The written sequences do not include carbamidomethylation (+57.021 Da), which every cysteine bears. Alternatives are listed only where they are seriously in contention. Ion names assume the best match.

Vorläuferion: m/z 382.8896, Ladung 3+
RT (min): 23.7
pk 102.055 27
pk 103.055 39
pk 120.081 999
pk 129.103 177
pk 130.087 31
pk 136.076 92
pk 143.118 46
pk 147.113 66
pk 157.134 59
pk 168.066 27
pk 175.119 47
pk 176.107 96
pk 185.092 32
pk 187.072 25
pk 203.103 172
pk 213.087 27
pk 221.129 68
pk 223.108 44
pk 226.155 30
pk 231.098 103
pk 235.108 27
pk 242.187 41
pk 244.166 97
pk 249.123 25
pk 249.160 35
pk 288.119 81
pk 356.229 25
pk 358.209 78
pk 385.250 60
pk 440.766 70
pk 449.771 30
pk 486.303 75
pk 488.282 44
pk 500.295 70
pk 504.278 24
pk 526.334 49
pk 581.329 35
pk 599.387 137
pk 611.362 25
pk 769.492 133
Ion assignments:
immonium F	120.081
y1-H2O	129.103
int TE-CO	203.103
y5	599.387
y7	769.492
int TE	231.098
y2	244.166
int TEG	288.119
y3	358.209
y4	486.303
y8-H2O 2+	440.766
y9 2+	500.295
a2	221.129
y1	147.113
y7 2+	385.250
int LK	242.187
y1-NH3	130.087
y2-H2O	226.155
y8 2+	449.771
immonium E	102.055
int TE-H2O	213.087
b2	249.123
int EG	187.072
int LKN	356.229
Peptide call: FTEGILKNPK
ID confidence: very strong
Close rivals: none in contention
Modified residues: none
Chemical formula: C53H87N13O15
Precursor mass error: +2.2 ppm
Explained intensity: 79%
Bonds covered: 8 of 9
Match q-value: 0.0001
Source protein: Hsc70-interacting protein-like isoform X1 (LOC116288312, A0A6P8H644)
Measured neutral mass: 1145.647 Da
Termini: one end was not made by the enzyme

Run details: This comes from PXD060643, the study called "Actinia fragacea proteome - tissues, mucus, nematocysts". The sample analysed here came from Actinia fragacea. The proteins had been digested by trypsin. Precursors were fragmented using HCD; instrument: Q Exactive HF.